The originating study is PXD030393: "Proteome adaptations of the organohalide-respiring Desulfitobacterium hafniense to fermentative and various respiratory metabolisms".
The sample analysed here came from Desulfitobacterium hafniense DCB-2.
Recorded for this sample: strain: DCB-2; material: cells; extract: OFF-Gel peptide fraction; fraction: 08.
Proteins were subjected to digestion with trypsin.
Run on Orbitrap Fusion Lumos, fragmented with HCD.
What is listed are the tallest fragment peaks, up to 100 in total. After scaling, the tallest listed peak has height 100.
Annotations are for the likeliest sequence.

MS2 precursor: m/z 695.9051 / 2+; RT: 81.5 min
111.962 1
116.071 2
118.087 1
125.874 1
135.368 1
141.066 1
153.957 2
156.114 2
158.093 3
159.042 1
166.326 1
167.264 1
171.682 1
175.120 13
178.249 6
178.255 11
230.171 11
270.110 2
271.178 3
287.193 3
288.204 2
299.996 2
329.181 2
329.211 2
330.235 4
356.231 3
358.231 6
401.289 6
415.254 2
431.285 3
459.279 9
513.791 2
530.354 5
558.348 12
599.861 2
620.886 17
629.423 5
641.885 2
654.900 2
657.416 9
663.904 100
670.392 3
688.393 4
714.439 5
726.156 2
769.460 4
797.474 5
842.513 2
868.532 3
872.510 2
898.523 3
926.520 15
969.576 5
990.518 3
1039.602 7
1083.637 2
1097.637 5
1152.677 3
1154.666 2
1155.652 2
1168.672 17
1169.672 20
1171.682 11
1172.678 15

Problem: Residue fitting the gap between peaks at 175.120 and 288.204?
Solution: The step is 113.084; leucine or isoleucine (L/I) has residue mass 113.084 and matches it.

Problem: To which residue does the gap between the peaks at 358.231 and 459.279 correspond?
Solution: The gap is 101.048, which matches threonine (T), residue mass 101.048.

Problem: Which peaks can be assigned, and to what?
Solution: y(1) +R at 175.120 | y(2) +L at 288.204 | y(3) +I at 401.289 | b(1) +(tmt)-G at 287.193 | b(2) +A at 358.231 | b(3) +T at 459.279 | b(4) +V at 558.348 | b(5) +V at 657.416 | b(6) +G at 714.439 | b(8) +M(ox)E at 990.518 | y(1)-NH3 at 158.093 | y(2)-NH3 at 271.178 | y(6)-CH4SO at 670.392 | y(7)-CH4SO at 769.460 | y(8)-CH4SO at 868.532 | y(9)-CH4SO at 969.576 | b(7)-CH4SO at 797.474 | b(8)-CH4SO at 926.520 | b(9)-CH4SO at 1039.602 | a(2) at 330.235 | a(3) at 431.285 | a(4) at 530.354 | a(5) at 629.423 | prec-CH4SO++ at 663.904 | cleaved tag at 230.171

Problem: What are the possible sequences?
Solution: (tmt)-GATVVGM(ox)EILR [99%]

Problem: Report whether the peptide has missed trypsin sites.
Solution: There are none.

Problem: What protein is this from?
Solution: Global transcriptional regulator CodY (codY, B8FRG7), residues 148 to 158.

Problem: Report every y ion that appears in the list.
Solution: y1, y2 and y3.